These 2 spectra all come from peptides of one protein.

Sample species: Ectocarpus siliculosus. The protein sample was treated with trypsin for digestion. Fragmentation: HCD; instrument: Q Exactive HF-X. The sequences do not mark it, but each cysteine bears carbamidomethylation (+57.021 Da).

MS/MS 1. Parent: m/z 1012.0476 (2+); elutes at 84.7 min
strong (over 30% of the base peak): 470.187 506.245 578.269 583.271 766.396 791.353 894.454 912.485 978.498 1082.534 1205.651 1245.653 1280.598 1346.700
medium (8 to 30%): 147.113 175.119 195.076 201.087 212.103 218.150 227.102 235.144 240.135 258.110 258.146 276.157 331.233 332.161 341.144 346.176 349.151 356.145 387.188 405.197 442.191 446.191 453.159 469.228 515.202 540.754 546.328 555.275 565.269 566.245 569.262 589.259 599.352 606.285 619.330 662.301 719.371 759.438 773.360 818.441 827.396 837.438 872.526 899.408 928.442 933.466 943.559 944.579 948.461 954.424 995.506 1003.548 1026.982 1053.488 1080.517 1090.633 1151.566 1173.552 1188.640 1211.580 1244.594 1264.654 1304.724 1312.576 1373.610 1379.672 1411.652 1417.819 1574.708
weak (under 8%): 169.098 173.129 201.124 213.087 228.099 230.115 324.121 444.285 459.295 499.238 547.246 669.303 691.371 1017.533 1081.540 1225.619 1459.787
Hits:
#1 KESNFLVDFALGGVSGAIAK | 0.99
Ion assignments:
mz,ion
147.113,y1+
201.124,y2-NH3+
218.150,y2+
240.135,b2-H2O+
258.146,b2+
331.233,y3+
349.151,SNF internal
442.191,b4-NH3+
459.295,y5+
546.328,y6+
589.259,b5-NH3+
606.285,b5+
719.371,b6+
759.438,y9+
818.441,b7+
872.526,y10+
894.454,b18-H2O++
933.466,b8+
943.559,y11+
1003.548,parent-NH3++
1080.517,b9+
1090.633,y12+
1151.566,b10+
1188.640,y13-NH3+
1205.651,y13+
1264.654,b11+
1304.724,y14+
1417.819,y15+

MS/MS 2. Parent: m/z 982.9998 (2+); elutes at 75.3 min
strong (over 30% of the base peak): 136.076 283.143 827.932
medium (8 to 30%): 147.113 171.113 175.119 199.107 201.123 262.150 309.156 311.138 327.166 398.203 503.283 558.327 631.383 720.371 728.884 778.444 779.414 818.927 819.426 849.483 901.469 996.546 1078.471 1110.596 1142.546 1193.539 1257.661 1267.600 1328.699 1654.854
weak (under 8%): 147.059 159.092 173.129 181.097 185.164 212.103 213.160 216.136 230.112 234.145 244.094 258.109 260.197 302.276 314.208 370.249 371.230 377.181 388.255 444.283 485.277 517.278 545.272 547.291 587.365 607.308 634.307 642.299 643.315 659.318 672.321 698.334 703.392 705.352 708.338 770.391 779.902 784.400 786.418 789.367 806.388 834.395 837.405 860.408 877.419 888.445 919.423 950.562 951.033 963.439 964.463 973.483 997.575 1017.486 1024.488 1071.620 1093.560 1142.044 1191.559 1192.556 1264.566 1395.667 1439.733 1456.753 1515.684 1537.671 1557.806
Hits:
#1 YFPTQAFNFAFKDQIK | 0.99
Ion assignments:
mz,ion
136.076,immonium Y
147.113,y1+
171.113,PT-CO internal
181.097,PT-H2O internal
199.107,PT internal
212.103,TQ-H2O internal
230.112,TQ internal
244.094,DQ internal
260.197,y2+
283.143,a2+
309.156,PTQ-H2O internal
311.138,b2+
327.166,PTQ internal
371.230,y3-NH3+
388.255,y3+
398.203,PTQA internal
485.277,y4-H2O+
503.283,y4+
545.272,PTQAF internal
547.291,y9-NH3++
631.383,y5+
659.318,PTQAFN internal
708.338,b6+
720.371,y12-NH3++
728.884,y12++
770.391,y13-H2O++
778.444,y6+
779.414,y13++
789.367,b13++
818.927,y14-H2O++
819.426,y14-NH3++
827.932,y14++
849.483,y7+
901.469,y15++
996.546,y8+
1093.560,y9-NH3+
1110.596,y9+
1257.661,y10+
1328.699,y11+
1439.733,y12-NH3+
1456.753,y12+
1557.806,y13+
1654.854,y14+

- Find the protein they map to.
  ADP/ATP translocase (Esi_0211_0009, D7FR66).

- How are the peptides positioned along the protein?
  KESNFLVDFALGGVSGAIAK (5-24), YFPTQAFNFAFKDQIK (84-99).

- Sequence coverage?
  36 of 305 residues; coverage 12%.